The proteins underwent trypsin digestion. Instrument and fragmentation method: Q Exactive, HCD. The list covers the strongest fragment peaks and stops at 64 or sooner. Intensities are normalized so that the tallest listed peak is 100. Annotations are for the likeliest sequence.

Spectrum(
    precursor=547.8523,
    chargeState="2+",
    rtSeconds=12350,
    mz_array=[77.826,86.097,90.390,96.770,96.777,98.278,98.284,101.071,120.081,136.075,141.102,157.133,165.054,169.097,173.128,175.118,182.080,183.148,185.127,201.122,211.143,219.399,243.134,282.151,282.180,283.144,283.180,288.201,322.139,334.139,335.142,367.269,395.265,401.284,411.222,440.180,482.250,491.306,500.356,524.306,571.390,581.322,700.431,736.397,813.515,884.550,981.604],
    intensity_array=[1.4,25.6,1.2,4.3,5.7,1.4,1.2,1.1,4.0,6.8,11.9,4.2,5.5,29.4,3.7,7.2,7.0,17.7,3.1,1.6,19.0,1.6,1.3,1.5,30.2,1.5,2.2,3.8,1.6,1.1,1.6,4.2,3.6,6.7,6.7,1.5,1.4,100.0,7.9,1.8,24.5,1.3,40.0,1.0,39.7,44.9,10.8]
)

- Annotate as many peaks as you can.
    175.118 y1
  288.201 y2
  401.284 y3
  500.356 y4
  571.390 y5
  700.431 y6
  813.515 y7
  884.550 y8
  981.604 y9
  491.306 y9++
  211.143 b2
  282.180 b3
  395.265 b4
  524.306 b5
  183.148 a2
  367.269 a4
  141.102 internal-PA-CO
  157.133 internal-AL-CO
  169.097 internal-PA
  185.127 internal-AL
  243.134 internal-LE
  411.222 internal-PALE
  581.322 internal-PALEAV
  86.097 immonium L/I

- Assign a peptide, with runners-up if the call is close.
  LPALEAVLLR
Confidence in the match: fairly high

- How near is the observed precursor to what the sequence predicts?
  With a calculated m/z of 547.8502, the error comes to +3.8 ppm.

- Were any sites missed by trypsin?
  Count: 0.

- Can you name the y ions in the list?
  y1, y2, y3, y4, y5, y6, y7, y8 and y9.